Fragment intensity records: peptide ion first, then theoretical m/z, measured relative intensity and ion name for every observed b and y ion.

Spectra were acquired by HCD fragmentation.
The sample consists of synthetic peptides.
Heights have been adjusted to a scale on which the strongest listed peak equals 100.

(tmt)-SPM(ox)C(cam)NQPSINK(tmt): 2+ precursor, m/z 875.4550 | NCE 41
317.20 64 b1
376.28 36 y1
394.25 1 y5^2
414.26 2 b2
490.32 48 y2
561.29 2 b3
603.40 16 y3
690.43 13 y4
721.32 2 b4
787.49 100 y5
835.36 4 b5
915.55 5 y6
963.42 3 b6
1029.59 10 y7
1189.62 4 y8

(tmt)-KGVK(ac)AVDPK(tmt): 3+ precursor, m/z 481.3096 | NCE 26
237.17 20 y2^2
294.68 5 y3^2
342.73 20 b4^2
376.28 14 y1
378.25 45 b5^2
415.29 2 b2
427.79 27 b6^2
464.79 3 y6^2
473.33 100 y2
485.30 38 b7^2
514.36 10 b3
588.36 31 y3
684.46 8 b4
687.42 9 y4
755.50 8 b5
758.46 8 y5
854.57 2 b6
969.59 3 b7

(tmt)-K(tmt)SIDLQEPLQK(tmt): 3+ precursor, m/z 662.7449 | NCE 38
252.67 1 y2^2
294.22 3 b1^2
309.21 2 y3^2
337.73 6 b2^2
357.74 12 y4^2
376.28 26 y1
394.28 5 b3^2
451.79 100 b4^2
504.33 29 y2
508.33 17 b5^2
572.36 39 b6^2
587.43 3 b1
617.42 11 y3
636.88 28 b7^2
674.46 1 b2
685.41 5 b8^2
714.47 36 y4
741.95 1 b9^2
843.51 5 y5
902.57 7 b4
971.57 2 y6
1015.66 3 b5
1084.66 3 y7
1143.71 3 b6
1272.76 3 b7

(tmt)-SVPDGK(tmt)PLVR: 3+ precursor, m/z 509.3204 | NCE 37
175.12 38 y1
274.19 3 y2
317.20 22 b1
416.27 33 b2
449.81 100 y6^2
484.32 10 y4
507.32 2 y7^2
513.32 2 b3
521.82 69 b6^2
555.85 37 y8^2
570.34 5 b7^2
605.38 10 y9^2
626.89 26 b8^2
628.35 54 b4
676.42 21 b9^2
898.60 6 y6
1013.63 2 y7
1110.68 16 y8

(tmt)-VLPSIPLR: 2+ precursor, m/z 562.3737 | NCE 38
175.12 88 y1
288.20 2 y2
329.24 100 b1
341.72 3 y6^2
385.26 21 y3
442.32 83 b2
498.34 5 y4
539.38 4 b3
585.37 5 y5
626.41 48 b4
682.42 81 y6
739.49 58 b5
795.51 53 y7
836.54 3 b6
949.63 12 b7

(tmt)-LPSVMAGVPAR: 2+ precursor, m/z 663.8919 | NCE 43
175.12 56 y1
343.21 41 y3
343.25 100 b1
440.31 3 b2
442.28 6 y4
499.30 10 y5
527.34 11 b3
570.34 15 y6
626.41 22 b4
701.38 15 y7
757.45 11 b5
800.44 8 y8
828.49 8 b6
885.51 24 b7
887.48 11 y9
984.53 97 y10

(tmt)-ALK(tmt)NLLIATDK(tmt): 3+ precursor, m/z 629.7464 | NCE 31
301.21 5 b1
376.28 28 y1
386.28 7 b3^2
414.29 3 b2
443.30 14 b4^2
491.30 10 y2
499.84 48 b5^2
556.38 100 b6^2
592.35 28 y3
612.93 72 b7^2
648.44 41 b8^2
663.39 50 y4
698.97 10 b9^2
737.47 5 y9^2
756.48 27 b10^2
776.47 40 y5
794.02 8 y10^2
885.59 1 b4
889.56 17 y6
998.68 2 b5
1002.64 3 y7
1111.76 4 b6
1116.68 2 y8
1224.84 1 b7
1295.88 1 b8

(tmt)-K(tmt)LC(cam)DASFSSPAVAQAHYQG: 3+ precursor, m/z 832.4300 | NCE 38
204.10 4 y2
294.22 7 b1^2
350.76 4 b2^2
367.16 7 y3
430.78 5 b3^2
488.29 88 b4^2
504.22 21 y4
523.81 22 b5^2
567.32 44 b6^2
575.26 5 y5
587.43 13 b1
640.86 28 b7^2
684.37 44 b8^2
700.51 2 b2
703.32 3 y6
727.89 71 b9^2
774.35 5 y7
776.42 6 b10^2
811.93 100 b11^2
861.47 29 b12^2
873.42 2 y8
896.99 12 b13^2
961.02 6 b14^2
975.57 13 b4
996.53 2 b15^2
1041.51 3 y10
1046.61 4 b5
1133.64 6 b6
1280.71 4 b7
1367.74 5 b8
1454.77 5 b9

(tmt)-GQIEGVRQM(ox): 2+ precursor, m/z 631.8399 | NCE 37
166.05 15 y1
287.19 19 b1
294.11 4 y2
415.25 51 b2
485.29 100 b7^2
528.33 44 b3
549.32 31 b8^2
606.30 15 y5
657.38 83 b4
714.40 87 b5
735.35 6 y6
813.47 64 b6
848.43 7 y7

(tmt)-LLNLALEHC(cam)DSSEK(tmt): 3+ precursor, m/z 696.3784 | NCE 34
343.25 20 b1
376.28 70 y1
456.34 12 b2
505.32 33 y2
546.25 99 y7^2
567.35 60 b8^2
570.38 35 b3
592.35 31 y3
610.77 16 y8^2
647.36 33 b9^2
667.32 11 y9^2
679.38 61 y4
683.47 53 b4
704.88 47 b10^2
748.39 14 b11^2
754.50 96 b5
791.91 8 b12^2
794.41 79 y5
867.59 45 b6
954.44 92 y6
996.63 100 b7
1091.50 24 y7
1220.54 10 y8

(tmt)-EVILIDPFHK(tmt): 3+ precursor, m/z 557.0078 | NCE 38
257.17 100 y2^2
330.71 27 y3^2
359.21 18 b1
376.28 77 y1
379.23 64 y4^2
436.75 8 y5^2
458.28 40 b2
493.29 1 y6^2
513.33 93 y2
549.83 1 y7^2
571.37 88 b3
660.40 23 y3
684.45 86 b4
757.46 35 y4
797.53 17 b5
872.48 8 y5
912.56 79 b6
985.57 2 y6
1009.61 1 b7
1156.68 4 b8

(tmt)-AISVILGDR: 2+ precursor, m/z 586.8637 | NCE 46
175.12 100 y1
290.15 5 y2
301.21 52 b1
347.17 9 y3
414.29 30 b2
460.25 10 y4
501.32 80 b3
600.39 57 b4
672.40 5 y6
713.48 18 b5
759.44 12 y7
872.52 8 y8

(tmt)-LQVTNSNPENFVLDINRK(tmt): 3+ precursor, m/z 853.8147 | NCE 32
343.25 50 b1
376.28 25 y1
380.26 100 y4^2
471.31 50 b2
570.38 50 b3
787.45 25 y11^2
986.55 75 b7